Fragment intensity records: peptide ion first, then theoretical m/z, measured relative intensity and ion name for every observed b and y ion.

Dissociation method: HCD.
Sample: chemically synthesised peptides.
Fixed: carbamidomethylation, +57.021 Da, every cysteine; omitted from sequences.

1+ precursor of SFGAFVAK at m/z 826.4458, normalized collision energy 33
147.11; 190 "y1" / 218.15; 519 "y2" / 235.11; 160 "b2" / 292.13; 749 "b3" / 317.22; 599 "y3" / 363.17; 999 "b4" / 464.29; 440 "y4" / 510.23; 659 "b5" / 535.32; 110 "y5" / 592.35; 280 "y6"
609.30; 230 "b6" / 680.34; 60 "b7" / 739.41; 50 "y7"

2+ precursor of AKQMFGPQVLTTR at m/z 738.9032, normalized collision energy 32
175.12; 150 "y1" / 200.14; 390 "b2" / 276.17; 60 "y2" / 328.20; 320 "b3" / 377.21; 100 "y3" / 407.74; 30 "y7²⁺" / 436.25; 40 "y8²⁺" / 459.24; 80 "b4" / 490.30; 150 "y4" / 494.26; 20 "b9²⁺"
509.79; 40 "y9²⁺" / 589.37; 70 "y5" / 606.31; 70 "b5" / 639.34; 30 "y11²⁺" / 663.33; 30 "b6" / 703.38; 130 "y12²⁺" / 814.48; 410 "y7" / 871.50; 999 "y8" / 888.44; 20 "b8" / 1018.57; 799 "y9"
1149.61; 649 "y10" / 1277.67; 400 "y11"

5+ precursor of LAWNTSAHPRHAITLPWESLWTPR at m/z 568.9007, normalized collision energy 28
175.12; 60 "y1" / 185.13; 140 "b2" / 272.17; 120 "y2" / 280.15; 70 "y4²⁺" / 336.70; 30 "y5²⁺" / 371.21; 20 "b3" / 373.22; 300 "y3" / 519.61; 70 "b14³⁺" / 557.30; 50 "b15³⁺" / 559.30; 999 "y4"
569.64; 90 "y14³⁺" / 586.30; 20 "b5" / 589.65; 30 "b16³⁺" / 651.68; 50 "b17³⁺" / 671.84; 60 "b12²⁺" / 672.38; 160 "y5" / 694.69; 20 "b18³⁺" / 723.39; 40 "y18³⁺" / 728.38; 60 "b13²⁺" / 759.41; 360 "y6"
761.40; 70 "b20³⁺" / 778.91; 280 "b14²⁺" / 835.45; 649 "b15²⁺" / 881.43; 40 "b8" / 883.98; 40 "b16²⁺" / 888.46; 60 "y7" / 889.46; 60 "b23³⁺" / 977.02; 140 "b17²⁺" / 1041.54; 30 "b18²⁺" / 1085.05; 20 "b19²⁺"